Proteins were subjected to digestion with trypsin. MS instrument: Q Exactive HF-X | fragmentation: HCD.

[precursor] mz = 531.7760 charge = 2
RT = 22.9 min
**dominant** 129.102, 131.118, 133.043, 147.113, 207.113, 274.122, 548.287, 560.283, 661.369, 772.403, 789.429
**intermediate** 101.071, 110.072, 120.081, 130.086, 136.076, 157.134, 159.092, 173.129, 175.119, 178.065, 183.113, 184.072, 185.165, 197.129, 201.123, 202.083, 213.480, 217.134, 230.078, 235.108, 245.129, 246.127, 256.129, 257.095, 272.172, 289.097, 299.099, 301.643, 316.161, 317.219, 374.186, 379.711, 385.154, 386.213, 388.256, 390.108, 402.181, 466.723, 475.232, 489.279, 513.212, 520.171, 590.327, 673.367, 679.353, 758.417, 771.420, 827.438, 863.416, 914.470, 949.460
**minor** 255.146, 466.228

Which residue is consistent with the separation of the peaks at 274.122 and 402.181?
Peak-to-peak difference 128.059; matches glutamine (Q), residue mass 128.059.

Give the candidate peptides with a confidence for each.
LC[Carbamidomethyl]QLC[Carbamidomethyl]AGIK (99%)

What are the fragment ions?
* 101.07 = immonium Q
* 129.10 = y1-H2O
* 130.09 = y1-NH3
* 133.04 = immonium C(cam)
* 147.11 = y1
* 246.13 = a2
* 274.12 = b2
* 289.10 = C[Carbamidomethyl]AG internal
* 317.22 = y3
* 374.19 = a3
* 385.15 = b3-NH3
* 388.26 = y4
* 402.18 = b3
* 466.72 = y8-NH3++
* 475.23 = y8++
* 548.29 = y5
* 661.37 = y6
* 772.40 = y7-NH3
* 789.43 = y7
* 949.46 = y8

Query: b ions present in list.
b2 and b3.